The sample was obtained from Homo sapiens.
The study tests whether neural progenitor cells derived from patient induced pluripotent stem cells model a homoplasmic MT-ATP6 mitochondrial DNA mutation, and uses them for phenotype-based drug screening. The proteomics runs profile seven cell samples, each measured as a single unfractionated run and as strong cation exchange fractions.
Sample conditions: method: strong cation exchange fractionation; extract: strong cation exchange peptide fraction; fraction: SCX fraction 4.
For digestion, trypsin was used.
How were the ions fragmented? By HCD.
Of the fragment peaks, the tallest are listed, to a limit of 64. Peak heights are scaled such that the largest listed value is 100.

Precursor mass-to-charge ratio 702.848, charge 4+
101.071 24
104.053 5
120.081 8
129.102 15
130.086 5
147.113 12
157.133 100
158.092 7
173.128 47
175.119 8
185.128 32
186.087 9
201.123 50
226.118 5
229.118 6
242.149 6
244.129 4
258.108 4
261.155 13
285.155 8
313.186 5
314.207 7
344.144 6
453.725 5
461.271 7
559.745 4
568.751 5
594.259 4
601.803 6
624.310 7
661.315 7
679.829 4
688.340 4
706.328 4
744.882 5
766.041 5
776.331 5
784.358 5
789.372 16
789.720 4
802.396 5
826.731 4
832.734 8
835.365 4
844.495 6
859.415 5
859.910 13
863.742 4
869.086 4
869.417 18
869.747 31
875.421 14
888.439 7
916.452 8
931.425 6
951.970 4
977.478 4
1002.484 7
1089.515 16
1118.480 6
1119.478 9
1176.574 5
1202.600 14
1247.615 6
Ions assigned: 147.113 = y1+ | 261.155 = y2+ | 461.271 = y4+ | 1176.574 = y10+ | 1247.615 = y11+ | 624.310 = y11++ | 688.340 = y12++ | 744.882 = y13++ | 802.396 = y14++ | 859.910 = y15++ | 916.452 = y16++ | 951.970 = y17++ | 766.041 = y20+++ | 789.720 = y21+++ | 832.734 = y22+++ | 875.421 = y23+++ | 185.128 = b2+ | 313.186 = b3+ | 453.725 = b8++ | 977.478 = b9+ | 129.102 = y1-H2O+ | 130.086 = y1-NH3+ | 244.129 = y2-NH3+ | 679.829 = y12-NH3++ | 888.439 = b8-H2O+ | 157.133 = a2+ | 173.128 = SL-CO internal | 201.123 = SL internal | 229.118 = LD internal | 242.149 = LQ internal | 258.108 = QE internal | 344.144 = LDD internal | 101.071 = imm Q
Proposed peptides:
  ALQEAHQQALDDLQAEEDKVN[+0.9840]SLNK: very strong, 98%
Modified residues: deamidation on N21 | Molecular formula: C117H190N34O46 | Share of listed intensity explained: 64% | Precursor neutral mass: 2807.363 Da